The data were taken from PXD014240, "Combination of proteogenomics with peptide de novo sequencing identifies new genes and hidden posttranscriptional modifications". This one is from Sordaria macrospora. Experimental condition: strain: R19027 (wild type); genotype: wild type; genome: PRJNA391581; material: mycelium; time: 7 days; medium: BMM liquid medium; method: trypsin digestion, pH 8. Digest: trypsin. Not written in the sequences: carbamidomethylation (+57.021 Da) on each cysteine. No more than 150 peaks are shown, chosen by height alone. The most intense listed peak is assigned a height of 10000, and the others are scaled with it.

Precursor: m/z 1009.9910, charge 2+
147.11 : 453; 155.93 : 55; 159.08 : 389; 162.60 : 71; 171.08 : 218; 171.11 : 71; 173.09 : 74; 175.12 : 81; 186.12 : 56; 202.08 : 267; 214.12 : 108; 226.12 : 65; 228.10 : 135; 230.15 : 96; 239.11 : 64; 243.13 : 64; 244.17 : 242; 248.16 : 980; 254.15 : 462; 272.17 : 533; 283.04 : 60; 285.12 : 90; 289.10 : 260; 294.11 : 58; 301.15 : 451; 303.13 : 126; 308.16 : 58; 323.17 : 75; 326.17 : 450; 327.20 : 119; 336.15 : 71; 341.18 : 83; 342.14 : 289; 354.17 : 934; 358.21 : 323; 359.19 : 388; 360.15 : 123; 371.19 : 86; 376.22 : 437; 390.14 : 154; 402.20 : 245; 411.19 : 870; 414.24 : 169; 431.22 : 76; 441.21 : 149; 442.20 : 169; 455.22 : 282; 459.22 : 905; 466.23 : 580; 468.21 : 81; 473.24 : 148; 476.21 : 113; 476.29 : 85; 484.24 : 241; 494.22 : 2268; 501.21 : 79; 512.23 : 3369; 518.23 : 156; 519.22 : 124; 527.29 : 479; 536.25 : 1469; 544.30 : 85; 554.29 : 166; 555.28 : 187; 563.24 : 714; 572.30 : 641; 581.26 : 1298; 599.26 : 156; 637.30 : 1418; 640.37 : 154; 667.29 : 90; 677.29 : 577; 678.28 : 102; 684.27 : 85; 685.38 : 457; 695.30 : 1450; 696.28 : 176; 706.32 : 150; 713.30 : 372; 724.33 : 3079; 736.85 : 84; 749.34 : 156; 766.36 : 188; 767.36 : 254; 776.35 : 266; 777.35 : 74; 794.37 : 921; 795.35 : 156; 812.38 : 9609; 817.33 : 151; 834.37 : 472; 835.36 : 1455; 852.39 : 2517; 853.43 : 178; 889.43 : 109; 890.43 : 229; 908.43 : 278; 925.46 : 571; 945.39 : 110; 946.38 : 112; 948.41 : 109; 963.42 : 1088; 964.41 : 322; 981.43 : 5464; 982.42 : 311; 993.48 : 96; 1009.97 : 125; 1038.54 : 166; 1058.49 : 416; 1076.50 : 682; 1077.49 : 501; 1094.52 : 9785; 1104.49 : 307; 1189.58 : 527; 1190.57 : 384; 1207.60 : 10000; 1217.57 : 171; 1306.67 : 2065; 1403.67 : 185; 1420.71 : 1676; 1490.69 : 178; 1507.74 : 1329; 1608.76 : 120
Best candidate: (-17.03)-QEIGTSNVILEQSTCQTK [0.99]
Modifications: cyclisation to pyroglutamate on the N-terminus
Elemental formula: C83H139N23O33S
Monoisotopic mass: 2017.9626 Da
Precursor mass error: +2.4 ppm
Bond coverage: 15 of 17
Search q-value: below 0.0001
Protein match: 5'-nucleotidase (SMACR_07282, A0A8S8ZLE5)
Position in protein: 394-411
Protein's organism: Sordaria macrospora
Ion assignments: 147.11 [y(1)]; 159.08 [internal GT]; 171.11 [internal IG]; 186.12 [internal NV-CO]; 202.08 [internal SN]; 214.12 [internal NV]; 230.15 [y(2)-H2O]; 243.13 [internal EI]; 248.16 [y(2)]; 285.12 [internal TSN-H2O]; 289.10 [internal CQ]; 301.15 [internal SNV]; 303.13 [internal TSN]; 326.17 [a(3)]; 327.20 [internal NVI]; 336.15 [b(3)-H2O]; 354.17 [b(3)]; 358.21 [y(3)-H2O]; 359.19 [y(3)-NH3]; 360.15 [internal GTSN]; 371.19 [internal LEQ]; 376.22 [y(3)]; 390.14 [internal TCQ]; 402.20 [internal TSNV]; 411.19 [b(4)]; 414.24 [internal SNVI]; 484.24 [a(5)]; 494.22 [b(5)-H2O]; 512.23 [b(5)]; 518.23 [y(4)-H2O]; 519.22 [y(4)-NH3]; 536.25 [y(4)]; 581.26 [b(6)-H2O]; 599.26 [b(6)]; 637.30 [y(5)]; 695.30 [b(7)-H2O]; 696.28 [b(7)-NH3]; 706.32 [y(6)-H2O]; 713.30 [b(7)]; 724.33 [y(6)]; 794.37 [b(8)-H2O]; 795.35 [b(8)-NH3]; 812.38 [b(8)]; 834.37 [y(7)-H2O]; 835.36 [y(7)-NH3]; 852.39 [y(7)]; 908.43 [b(9)-NH3]; 925.46 [b(9)]; 963.42 [y(8)-H2O]; 964.41 [y(8)-NH3]; 981.43 [y(8)]; 1038.54 [b(10)]; 1076.50 [y(9)-H2O]; 1077.49 [y(9)-NH3]; 1094.52 [y(9)]; 1189.58 [y(10)-H2O]; 1190.57 [y(10)-NH3]; 1207.60 [y(10)]; 1306.67 [y(11)]; 1403.67 [y(12)-NH3]; 1420.71 [y(12)]; 1507.74 [y(13)]